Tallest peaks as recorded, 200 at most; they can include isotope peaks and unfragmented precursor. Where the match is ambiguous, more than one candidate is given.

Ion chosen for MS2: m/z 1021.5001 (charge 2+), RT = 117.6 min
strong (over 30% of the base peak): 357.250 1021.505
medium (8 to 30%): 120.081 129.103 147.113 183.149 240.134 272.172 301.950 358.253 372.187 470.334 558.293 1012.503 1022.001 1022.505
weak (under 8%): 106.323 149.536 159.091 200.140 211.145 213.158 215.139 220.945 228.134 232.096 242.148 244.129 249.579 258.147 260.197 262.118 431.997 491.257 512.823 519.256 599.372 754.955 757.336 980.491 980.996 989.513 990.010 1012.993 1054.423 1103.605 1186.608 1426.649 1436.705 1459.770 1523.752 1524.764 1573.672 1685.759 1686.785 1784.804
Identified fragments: y(1) +K (147.113) | y(2) +I (260.197) | y(3) +P (357.250) | y(4) +I (470.334) | y(5) +E (599.372) | y(9) (1103.605) | y(11) +WM(ox) (1436.705) | y(12) +S (1523.752) | b(2) +EK (258.147) | b(3) +N (372.187) | b(4) +F (519.256) | b(8) (1054.423) | b(13) (1685.759) | y(1)-H2O (129.103) | b(2)-H2O (240.134) | precursor-H2O++ (1012.503) | precursor-NH3++ (1012.993) | precursor++ (1021.505) | int. IP-CO (183.149) | int. IP (211.145) | int. NF (262.118) | Imm-F (120.081) | Imm-W (159.091) | y(3) M+1 (358.253) | precursor++ M+1 (1022.001) | precursor++ M+2 (1022.505) | y(12) M+1 (1524.764)
Best match: EKNFSWM(ox)DIFEEIPIK [0.99]
PTMs: oxidation on M7
Precursor mass error: -0.5 ppm
Matched intensity: 72%
Cleavages seen: 11 of 15
Observed mass: 2040.986 Da

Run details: Sample organism: Arabidopsis thaliana. Conditions of this sample: strain: Columbia-0; genotype: wild type. Proteolysis was carried out with trypsin. Peptides were fragmented with HCD and the spectra were recorded on Q Exactive HF.